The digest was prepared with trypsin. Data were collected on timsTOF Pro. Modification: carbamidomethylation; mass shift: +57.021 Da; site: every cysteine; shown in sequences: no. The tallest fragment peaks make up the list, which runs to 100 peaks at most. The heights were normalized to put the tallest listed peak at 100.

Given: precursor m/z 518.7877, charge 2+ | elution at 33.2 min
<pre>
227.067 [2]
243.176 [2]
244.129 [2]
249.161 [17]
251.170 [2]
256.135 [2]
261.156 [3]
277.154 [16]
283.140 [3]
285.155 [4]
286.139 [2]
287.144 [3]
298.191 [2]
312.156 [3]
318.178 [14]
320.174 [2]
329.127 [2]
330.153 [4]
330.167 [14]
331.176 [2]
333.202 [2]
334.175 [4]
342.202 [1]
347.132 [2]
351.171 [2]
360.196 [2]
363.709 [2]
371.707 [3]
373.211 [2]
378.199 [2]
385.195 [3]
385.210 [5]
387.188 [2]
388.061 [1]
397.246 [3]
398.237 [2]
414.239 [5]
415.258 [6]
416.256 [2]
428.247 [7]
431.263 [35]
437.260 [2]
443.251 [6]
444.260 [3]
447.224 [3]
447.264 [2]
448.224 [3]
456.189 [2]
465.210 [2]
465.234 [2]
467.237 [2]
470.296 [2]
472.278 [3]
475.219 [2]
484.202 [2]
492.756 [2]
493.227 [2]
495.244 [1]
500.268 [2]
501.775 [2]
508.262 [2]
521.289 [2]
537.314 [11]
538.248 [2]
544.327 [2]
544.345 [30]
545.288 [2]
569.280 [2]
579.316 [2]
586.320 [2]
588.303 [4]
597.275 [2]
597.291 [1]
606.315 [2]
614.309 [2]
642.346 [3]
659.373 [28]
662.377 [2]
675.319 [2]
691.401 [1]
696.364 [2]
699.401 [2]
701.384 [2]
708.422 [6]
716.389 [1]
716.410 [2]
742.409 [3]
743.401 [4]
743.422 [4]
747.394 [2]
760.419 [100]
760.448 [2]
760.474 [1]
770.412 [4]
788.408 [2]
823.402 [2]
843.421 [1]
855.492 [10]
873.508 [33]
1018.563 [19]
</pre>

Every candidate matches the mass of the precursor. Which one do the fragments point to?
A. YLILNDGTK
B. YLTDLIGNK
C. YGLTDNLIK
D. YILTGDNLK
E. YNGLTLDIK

B, peptide YLTDLIGNK. Match counts for b and y ions: 4 for A, 12 for B, 3 for C, 4 for D and 3 for E.

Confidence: 99%
Explained peaks:
244.13 → y2-NH3
249.16 → a2
261.16 → y2
277.15 → b2
285.16 → IGN internal
312.16 → LTD-H2O internal
318.18 → y3
330.17 → LTD internal
342.20 → DLI internal
360.20 → b3-H2O
371.71 → y7-H2O++
378.20 → b3
398.24 → LIGN internal
414.24 → y4-NH3
428.25 → y8-H2O++
431.26 → y4
437.26 → y8++
443.25 → LTDL internal
465.23 → a4
475.22 → b4-H2O
493.23 → b4
544.35 → y5
588.30 → b5-H2O
606.32 → b5
642.35 → y6-NH3
659.37 → y6
701.38 → b6-H2O
742.41 → y7-H2O
743.40 → y7-NH3
760.42 → y7
855.49 → y8-H2O
873.51 → y8